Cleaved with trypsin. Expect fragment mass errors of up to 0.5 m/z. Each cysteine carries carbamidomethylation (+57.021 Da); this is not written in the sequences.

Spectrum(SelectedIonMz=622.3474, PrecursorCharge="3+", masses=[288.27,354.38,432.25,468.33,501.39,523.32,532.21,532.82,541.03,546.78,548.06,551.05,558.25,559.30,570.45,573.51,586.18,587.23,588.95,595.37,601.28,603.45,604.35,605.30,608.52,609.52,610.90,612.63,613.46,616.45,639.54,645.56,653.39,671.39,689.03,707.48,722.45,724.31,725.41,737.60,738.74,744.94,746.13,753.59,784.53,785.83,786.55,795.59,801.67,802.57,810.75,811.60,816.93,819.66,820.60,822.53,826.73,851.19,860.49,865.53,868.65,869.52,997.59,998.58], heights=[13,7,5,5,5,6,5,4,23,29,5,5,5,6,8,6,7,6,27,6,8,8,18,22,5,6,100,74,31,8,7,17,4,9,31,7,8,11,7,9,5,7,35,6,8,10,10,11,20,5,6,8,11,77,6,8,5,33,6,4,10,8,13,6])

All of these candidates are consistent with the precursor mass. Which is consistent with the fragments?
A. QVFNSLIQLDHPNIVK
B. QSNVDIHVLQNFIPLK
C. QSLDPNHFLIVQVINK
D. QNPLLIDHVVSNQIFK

Answer: A

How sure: 99%
Annotation:
ion	m/z
y8++	468.33
y14+++	546.78
b5-H2O	558.25
b5-NH3	559.30
y5	570.45
y10++	588.95
precursor-H2O+++	616.45
y11++	645.56
b6-H2O	671.39
y12++	689.03
y6	707.48
y13++	746.13
b7-H2O	784.53
b14-H2O++	801.67
y14++	819.66
y7	822.53
b15-H2O++	851.19